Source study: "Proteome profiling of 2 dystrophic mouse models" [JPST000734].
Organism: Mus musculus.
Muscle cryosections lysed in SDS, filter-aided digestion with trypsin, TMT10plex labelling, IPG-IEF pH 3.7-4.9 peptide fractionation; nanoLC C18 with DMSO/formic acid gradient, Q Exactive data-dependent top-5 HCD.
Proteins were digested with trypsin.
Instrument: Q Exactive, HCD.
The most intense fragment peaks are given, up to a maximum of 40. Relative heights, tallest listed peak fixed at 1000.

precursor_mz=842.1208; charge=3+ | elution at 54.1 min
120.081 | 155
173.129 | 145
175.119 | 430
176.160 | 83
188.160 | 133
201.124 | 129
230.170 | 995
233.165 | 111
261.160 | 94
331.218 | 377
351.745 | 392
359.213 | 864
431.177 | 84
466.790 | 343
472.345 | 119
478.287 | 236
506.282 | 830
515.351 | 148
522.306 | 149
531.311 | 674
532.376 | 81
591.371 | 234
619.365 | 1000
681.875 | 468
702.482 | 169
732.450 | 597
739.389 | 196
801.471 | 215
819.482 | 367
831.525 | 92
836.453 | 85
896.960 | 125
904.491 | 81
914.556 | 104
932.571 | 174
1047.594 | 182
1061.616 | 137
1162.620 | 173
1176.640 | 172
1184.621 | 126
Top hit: (tmt)-EFLLSLDDSVDETEAVK(tmt)R (prob. 0.99)
PTMs: a TMT 6/10/11-plex tag on the N-terminus and a TMT 6/10/11-plex tag on K17
Molecular formula: C105[13C]8H184N24[15N]2O38
Calculated mass: 2523.3474 Da
Explained intensity: 95%
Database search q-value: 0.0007
Protein match: Serrate RNA effector molecule homolog (Srrt, Q99MR6)
Location: 154-171
Species: Mus musculus
Precursor neutral mass: 2523.341 Da
Order not shown by the fragments: S9-V10, A15-V16
Fragment assignments:
120.081 | 155 imm F
173.129 | 145 int. LS-CO
175.119 | 430 y1
176.160 | 83 ?
188.160 | 133 ?
201.124 | 129 int. LS
230.170 | 995 tag ion
233.165 | 111 int. FL-CO
261.160 | 94 int. FL
331.218 | 377 a1
351.745 | 392 y4 2+
359.213 | 864 b1
431.177 | 84 int. SLDD
466.790 | 343 y6 2+
472.345 | 119 ?
478.287 | 236 a2
506.282 | 830 b2
515.351 | 148 y2-NH3
522.306 | 149 y7-H2O 2+
531.311 | 674 y7 2+
532.376 | 81 y2
591.371 | 234 a3
619.365 | 1000 b3
681.875 | 468 y10 2+
702.482 | 169 y4
732.450 | 597 b4
739.389 | 196 y11 2+
801.471 | 215 b5-H2O
819.482 | 367 b5
831.525 | 92 y5
836.453 | 85 precursor-NH3 3+
896.960 | 125 y14 2+
904.491 | 81 ?
914.556 | 104 b6-H2O
932.571 | 174 b6
1047.594 | 182 b7
1061.616 | 137 y7
1162.620 | 173 b8
1176.640 | 172 y8
1184.621 | 126 ?